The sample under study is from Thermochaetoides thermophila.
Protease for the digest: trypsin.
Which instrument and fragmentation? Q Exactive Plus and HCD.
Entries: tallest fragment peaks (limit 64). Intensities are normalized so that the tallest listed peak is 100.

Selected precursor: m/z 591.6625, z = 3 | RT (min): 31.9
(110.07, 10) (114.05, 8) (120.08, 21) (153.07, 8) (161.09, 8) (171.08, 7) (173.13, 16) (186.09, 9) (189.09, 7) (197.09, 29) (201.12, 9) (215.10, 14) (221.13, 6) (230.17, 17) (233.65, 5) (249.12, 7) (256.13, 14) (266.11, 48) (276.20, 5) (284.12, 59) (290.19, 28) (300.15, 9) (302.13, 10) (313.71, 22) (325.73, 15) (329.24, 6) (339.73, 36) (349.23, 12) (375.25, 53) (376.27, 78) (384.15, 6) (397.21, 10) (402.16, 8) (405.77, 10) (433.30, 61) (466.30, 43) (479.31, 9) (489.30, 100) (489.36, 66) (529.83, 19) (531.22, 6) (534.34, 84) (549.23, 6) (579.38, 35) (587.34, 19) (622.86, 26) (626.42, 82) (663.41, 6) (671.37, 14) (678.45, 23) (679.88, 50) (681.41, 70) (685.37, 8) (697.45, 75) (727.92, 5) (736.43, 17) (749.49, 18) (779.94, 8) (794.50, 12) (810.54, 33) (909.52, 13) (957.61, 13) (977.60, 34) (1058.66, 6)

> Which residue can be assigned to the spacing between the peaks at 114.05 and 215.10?
Delta = 101.05; match: threonine (T) (residue mass 101.05).

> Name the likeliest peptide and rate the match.
[Acetyl]-ATSLNADTFLAHIK[TMT6plex]
P(correct): 99%
Not ruled out: -

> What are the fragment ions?
110.07 (imm(H)), 114.05 (b1), 120.08 (imm(F)), 161.09 (internal TS-CO), 171.08 (internal TS-H2O), 173.13 (internal SL-CO), 186.09 (internal NA), 189.09 (internal TS), 197.09 (b2-H2O), 201.12 (internal SL), 215.10 (b2), 221.13 (internal TF-CO), 230.17 (whole tag), 249.12 (internal TF), 284.12 (b3-H2O), 302.13 (b3), 313.71 (y3++), 349.23 (y4++), 376.27 (y1), 397.21 (b4-H2O), 402.16 (internal NADT), 405.77 (y5++), 479.31 (y6++), 489.36 (y2), 529.83 (y7++), 587.34 (y8++), 622.86 (y9++), 626.42 (y3), 671.37 (y10-NH3++), 679.88 (y10++), 697.45 (y4), 727.92 (y11-NH3++), 736.43 (y11++), 779.94 (y12++), 810.54 (y5), 957.61 (y6), 1058.66 (y7)

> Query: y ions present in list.
y1, y2, y3, y4, y5, y6, y7, y8, y9, y10, y11 and y12.